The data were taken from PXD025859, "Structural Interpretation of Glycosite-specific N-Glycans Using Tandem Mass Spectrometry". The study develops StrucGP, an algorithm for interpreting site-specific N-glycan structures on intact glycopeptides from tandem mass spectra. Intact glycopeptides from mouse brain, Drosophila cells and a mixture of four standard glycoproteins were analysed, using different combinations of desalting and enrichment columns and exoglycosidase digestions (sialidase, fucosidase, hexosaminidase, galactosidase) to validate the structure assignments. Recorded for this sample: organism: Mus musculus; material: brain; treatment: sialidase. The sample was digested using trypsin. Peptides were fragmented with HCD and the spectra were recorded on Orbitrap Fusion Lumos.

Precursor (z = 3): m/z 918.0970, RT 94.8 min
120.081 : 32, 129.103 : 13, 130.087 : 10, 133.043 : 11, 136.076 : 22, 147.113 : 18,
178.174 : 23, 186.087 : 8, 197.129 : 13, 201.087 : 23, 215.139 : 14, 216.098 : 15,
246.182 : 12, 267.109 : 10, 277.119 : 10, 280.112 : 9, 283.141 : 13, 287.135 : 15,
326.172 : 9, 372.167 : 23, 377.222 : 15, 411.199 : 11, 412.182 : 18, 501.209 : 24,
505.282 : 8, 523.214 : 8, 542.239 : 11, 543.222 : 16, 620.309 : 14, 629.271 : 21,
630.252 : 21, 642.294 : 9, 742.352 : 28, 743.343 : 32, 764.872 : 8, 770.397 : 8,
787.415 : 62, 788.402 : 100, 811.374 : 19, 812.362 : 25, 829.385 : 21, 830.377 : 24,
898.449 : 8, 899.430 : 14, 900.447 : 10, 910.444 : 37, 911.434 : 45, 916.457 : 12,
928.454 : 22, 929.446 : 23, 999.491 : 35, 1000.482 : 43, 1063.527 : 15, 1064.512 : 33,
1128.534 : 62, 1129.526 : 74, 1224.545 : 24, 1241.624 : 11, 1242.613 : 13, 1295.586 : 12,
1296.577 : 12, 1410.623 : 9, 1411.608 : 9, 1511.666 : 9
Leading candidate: AYHEQLSVAEITN(+0.98)AC(+57.02)FEPAN(+0.98)QMVK
Reliability: 90%
Also possible: AYHEQLSVAEITN(+0.98)AC(+57.02)FEPANQ(+0.98)MVK [10%]
The fragments leave the site open.
Elemental formula: C119H182N30O41S2 | Calculated monoisotopic mass: 2751.2520 Da | Error: +6.2 ppm | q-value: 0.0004 | Order not fixed by the main ion series: A1-H3, F16-E17, P18-A19
Annotated peaks (first sequence): 120.081 immonium F | 129.103 y1-H2O+ | 130.087 y1-NH3+ | 133.043 immonium C(cam) | 136.076 immonium Y | 147.113 y1+ | 197.129 internal IT-H2O | 201.087 internal AE | 215.139 internal IT | 246.182 y2+ | 267.109 internal HE | 277.119 internal FE | 372.167 b3+ | 377.222 y3+ | 412.182 internal PAN(+0.98)Q | 501.209 b4+ | 505.282 y4+ | 543.222 internal PAN(+0.98)QM | 620.309 y5+ | 629.271 b5+ | 642.294 internal PAN(+0.98)QMV | 742.352 b6+ | 764.872 b14++ | 788.402 y7+ | 811.374 b7-H2O+ | 812.362 b7-NH3+ | 829.385 b7+ | 899.430 y8-H2O+ | 910.444 b8-H2O+ | 911.434 b8-NH3+ | 928.454 b8+ | 999.491 b9+ | 1064.512 y9+ | 1128.534 b10+ | 1224.545 y10+ | 1241.624 b11+ | 1295.586 y11+ | 1410.623 y12+ | 1511.666 y13+